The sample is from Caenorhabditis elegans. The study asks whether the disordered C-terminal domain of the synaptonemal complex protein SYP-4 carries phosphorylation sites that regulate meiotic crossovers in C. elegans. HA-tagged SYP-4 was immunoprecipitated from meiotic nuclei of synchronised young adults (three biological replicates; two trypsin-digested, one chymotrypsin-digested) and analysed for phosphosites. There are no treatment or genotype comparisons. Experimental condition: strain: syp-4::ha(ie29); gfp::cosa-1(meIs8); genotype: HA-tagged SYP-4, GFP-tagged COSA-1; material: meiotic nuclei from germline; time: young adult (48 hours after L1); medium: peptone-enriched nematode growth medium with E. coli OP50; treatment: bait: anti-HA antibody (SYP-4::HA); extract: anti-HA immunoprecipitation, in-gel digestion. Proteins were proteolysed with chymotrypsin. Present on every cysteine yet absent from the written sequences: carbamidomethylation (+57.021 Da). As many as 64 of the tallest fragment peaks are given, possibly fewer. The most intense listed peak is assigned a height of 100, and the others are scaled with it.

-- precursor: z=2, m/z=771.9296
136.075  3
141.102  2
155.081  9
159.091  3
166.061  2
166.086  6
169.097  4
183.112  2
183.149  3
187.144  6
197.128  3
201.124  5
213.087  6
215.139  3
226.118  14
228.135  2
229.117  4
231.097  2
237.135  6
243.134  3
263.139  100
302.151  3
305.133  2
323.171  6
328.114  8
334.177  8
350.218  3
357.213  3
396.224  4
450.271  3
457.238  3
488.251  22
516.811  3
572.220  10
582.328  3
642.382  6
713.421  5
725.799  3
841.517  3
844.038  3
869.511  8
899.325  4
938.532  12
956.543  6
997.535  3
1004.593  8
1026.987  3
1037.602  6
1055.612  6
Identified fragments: int. AP-28 (141.102) | int. PG (155.081) | y1 (166.086) | int. AP (169.097) | int. VP (197.128) | int. ID-28 (201.124) | int. PGA (226.118) | int. VAG (228.135) | int. ID (229.117) | y2 (263.139) | int. PGAP (323.171) | y3 (334.177) | b3 (357.213) | y5 (488.251) | b6 (642.382) | b7 (713.421) | a9 (841.517) | b9 (869.511) | b10-18 (938.532) | b10 (956.543) | b11-18 (1037.602) | b11 (1055.612)
Assignment: KIDVSVAGVSVPGAPF (almost certain, 99%)
Modified residues: none | Formula: C71H115N17O21 | Theoretical neutral mass: 1541.8453 Da | Precursor error: -0.5 ppm | Intensity explained: 69% | Protein: Calponin-homology (CH) domain-containing protein (fln-1, U4PBJ9) | Position in protein: 715-730 | Peptide ends: one end was not made by the enzyme